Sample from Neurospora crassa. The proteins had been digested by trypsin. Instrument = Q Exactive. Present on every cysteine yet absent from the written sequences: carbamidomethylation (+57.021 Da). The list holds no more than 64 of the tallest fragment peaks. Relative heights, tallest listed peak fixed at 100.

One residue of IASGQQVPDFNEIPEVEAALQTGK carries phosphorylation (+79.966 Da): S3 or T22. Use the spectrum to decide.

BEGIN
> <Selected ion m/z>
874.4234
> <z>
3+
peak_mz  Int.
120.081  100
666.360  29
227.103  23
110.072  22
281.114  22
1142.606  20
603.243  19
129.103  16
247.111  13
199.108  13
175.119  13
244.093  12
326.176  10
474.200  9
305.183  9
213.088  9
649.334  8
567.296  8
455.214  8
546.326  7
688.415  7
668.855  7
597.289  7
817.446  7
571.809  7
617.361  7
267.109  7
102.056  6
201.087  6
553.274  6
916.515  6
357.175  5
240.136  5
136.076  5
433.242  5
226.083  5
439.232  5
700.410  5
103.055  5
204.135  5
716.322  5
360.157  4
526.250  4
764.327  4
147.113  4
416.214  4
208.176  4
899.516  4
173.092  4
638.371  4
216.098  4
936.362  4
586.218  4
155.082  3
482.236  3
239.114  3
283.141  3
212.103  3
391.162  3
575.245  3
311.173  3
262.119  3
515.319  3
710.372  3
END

The modification is assigned to S3: IAS(+79.97)GQQVPDFNEIPEVEAALQTGK. Ion evidence (y3 at 305.183, y5 at 546.326 and y11 at 1142.606) fits S3, not T22.

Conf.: 0.99
Explained peaks: immonium E 102.056, immonium F 120.081, y1-H2O 129.103, y1 147.113, y2 204.135, y3 305.183, b4-H3PO4 311.173, int. NEI 357.175, int. PDF 360.157, int. FNE 391.162, y4-NH3 416.214, y4 433.242, b5-H3PO4 439.232, int. PEVE 455.214, int. PDFN 474.200, int. PEVEA 526.250, y5 546.326, b6-H3PO4 567.296, y11++ 571.809, int. PEVEAA 597.289, int. PDFNE 603.243, y6 617.361, b7-H3PO4 666.360, b7 764.327, y8 817.446, y9 916.515, y11 1142.606